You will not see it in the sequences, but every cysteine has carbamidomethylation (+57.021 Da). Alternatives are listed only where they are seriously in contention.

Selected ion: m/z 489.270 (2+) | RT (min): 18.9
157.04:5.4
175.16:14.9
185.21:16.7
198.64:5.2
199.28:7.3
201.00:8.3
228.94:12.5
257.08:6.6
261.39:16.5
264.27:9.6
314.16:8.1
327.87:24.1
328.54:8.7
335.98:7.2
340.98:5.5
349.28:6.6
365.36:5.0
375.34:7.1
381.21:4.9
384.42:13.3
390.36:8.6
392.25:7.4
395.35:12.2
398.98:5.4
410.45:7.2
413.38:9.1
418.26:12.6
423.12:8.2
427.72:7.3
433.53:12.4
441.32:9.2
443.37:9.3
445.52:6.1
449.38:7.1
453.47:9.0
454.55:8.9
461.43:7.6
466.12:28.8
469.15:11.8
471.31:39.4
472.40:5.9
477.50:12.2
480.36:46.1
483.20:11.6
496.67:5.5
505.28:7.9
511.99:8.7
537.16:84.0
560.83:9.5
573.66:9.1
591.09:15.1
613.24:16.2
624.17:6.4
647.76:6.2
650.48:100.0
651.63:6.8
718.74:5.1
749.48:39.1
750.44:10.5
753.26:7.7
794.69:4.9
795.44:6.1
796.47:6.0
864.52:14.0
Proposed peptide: IDVIATAM[+15.9949]K
How sure: secure
Mods: oxidation on M8
Calculated monoisotopic mass: 976.5263 Da
Cleavages seen: 6 of 8
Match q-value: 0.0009
Observed mass: 976.525 Da
Matched peaks: a2 (201.00), b2 (228.94), b3 (327.87), y7^2+ (375.34), b4-18 (423.12), b4 (441.32), y4 (466.12), precursor-18^2+ (480.36), y5 (537.16), b6 (613.24), y6 (650.48), y6 isotope (651.63), y7 (749.48), y7 isotope (750.44), y8 (864.52)

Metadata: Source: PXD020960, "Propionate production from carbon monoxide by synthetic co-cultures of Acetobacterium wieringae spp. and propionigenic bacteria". Organisms in this study: Acetobacterium wieringae and Anaerotignum neopropionicum DSM 3847. Conditions of this sample: strain: Acetobacterium wieringae strain JM + Anaerotignum neopropionicum DSM 3847; material: cell pellet; treatment: carbon monoxide with 20 mM acetate; medium: basal medium with 1 mM formate, 0.1 g/L yeast extract, 20 mM acetate, CO/N2/CO2 (50:30:20) headspace; time: day 4; extract: SDS lysate, in-gel trypsin digest; fraction: gel slice 1. The proteins were cleaved with trypsin. Precursors were fragmented using CID; instrument: LTQ Orbitrap. Fragment masses are of low resolution, good to about 0.5 m/z.